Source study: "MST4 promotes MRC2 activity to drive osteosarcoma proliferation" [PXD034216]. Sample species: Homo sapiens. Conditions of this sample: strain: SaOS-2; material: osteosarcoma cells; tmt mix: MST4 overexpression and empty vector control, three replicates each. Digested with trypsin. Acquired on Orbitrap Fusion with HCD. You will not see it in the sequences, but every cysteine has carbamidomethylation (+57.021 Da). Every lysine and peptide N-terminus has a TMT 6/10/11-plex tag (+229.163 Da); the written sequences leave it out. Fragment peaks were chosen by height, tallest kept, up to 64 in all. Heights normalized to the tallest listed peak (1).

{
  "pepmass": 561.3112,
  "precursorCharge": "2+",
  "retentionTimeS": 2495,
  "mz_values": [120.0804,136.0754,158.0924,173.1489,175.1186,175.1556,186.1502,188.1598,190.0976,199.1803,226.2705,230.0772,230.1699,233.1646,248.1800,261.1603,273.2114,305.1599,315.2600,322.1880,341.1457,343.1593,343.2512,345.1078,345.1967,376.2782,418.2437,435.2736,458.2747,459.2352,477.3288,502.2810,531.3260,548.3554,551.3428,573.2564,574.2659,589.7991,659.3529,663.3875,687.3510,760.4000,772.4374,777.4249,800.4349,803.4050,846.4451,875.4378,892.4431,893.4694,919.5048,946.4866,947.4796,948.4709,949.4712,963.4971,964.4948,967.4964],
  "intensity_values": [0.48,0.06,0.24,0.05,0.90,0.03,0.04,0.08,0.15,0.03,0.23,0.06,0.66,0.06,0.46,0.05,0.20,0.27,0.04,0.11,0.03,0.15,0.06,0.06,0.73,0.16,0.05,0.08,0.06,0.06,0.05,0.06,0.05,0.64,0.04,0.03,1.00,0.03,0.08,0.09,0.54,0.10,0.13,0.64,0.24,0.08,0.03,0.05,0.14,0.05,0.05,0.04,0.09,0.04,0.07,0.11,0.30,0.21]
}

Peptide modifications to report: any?
Yes, the peptide is modified: deamidation on N1.

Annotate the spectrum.
F immonium: 120.08
y1-NH3: 158.09
y1: 175.12
ND internal: 230.08
cleaved tag: 230.17
LF-CO internal: 233.16
LF internal: 261.16
y2-NH3: 305.16
y2: 322.19
NDL internal: 343.16
b1: 345.20
y3-NH3: 418.24
y3: 435.27
b2: 459.24
y4-NH3: 531.33
y4: 548.36
b3: 574.27
a4: 659.35
y5: 663.39
b4: 687.35
y6-NH3: 760.40
a5: 772.44
y6: 777.42
b5: 800.43

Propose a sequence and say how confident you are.
N(+0.98)NDLLFR (confidence 99%)

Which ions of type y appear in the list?
y1, y2, y3, y4, y5 and y6.

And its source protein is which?
Unconventional myosin-Ia (MYO1A, Q9UBC5), residues 523 to 529 (shared; other genes: 1).

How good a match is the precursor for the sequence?
Error in ppm: -0.1 (calculated m/z 561.3113).